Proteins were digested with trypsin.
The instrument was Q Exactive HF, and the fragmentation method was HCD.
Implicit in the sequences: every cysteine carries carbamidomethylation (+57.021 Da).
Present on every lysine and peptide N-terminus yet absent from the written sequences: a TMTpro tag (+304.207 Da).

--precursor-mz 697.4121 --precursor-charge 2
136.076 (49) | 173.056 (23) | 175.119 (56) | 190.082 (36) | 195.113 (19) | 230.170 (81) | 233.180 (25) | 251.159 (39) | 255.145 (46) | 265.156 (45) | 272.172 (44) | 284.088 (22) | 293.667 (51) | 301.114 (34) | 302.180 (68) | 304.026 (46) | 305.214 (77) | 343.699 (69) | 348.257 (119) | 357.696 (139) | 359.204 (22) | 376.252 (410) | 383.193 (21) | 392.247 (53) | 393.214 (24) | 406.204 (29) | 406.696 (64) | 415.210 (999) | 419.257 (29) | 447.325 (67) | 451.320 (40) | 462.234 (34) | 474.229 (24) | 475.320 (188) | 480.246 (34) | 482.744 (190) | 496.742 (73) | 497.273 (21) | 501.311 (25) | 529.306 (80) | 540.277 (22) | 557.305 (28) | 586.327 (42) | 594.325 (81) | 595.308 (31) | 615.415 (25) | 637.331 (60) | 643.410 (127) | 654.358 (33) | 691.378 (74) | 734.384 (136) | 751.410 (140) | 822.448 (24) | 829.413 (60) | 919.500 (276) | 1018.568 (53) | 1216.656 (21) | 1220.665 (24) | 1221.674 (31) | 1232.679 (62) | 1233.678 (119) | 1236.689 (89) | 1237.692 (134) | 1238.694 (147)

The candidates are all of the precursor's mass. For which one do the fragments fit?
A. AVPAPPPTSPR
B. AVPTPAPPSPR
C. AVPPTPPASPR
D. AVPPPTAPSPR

A, i.e. AVPAPPPTSPR. The b and y ion matches total 12 for A, 8 for B, 8 for C and 8 for D.

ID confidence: almost certain
Assigned peaks: 376.252 -> b(1) | 919.500 -> y(9) | 475.320 -> b(2) | 751.410 -> y(7) | 734.384 -> y(7)-17 | 643.410 -> b(4) | 348.257 -> a(1) | 305.214 -> intact tag | 447.325 -> a(2) | 637.331 -> y(6)-17 | 175.119 -> y(1) | 1018.568 -> y(10) | 255.145 -> y(2)-17 | 272.172 -> y(2) | 480.246 -> int(PPPTS) | 654.358 -> y(6) | 557.305 -> y(5) | 615.415 -> a(4) | 822.448 -> y(8) | 393.214 -> int(PPPT) | 359.204 -> y(3) | 540.277 -> y(5)-17 | 383.193 -> int(PPTS)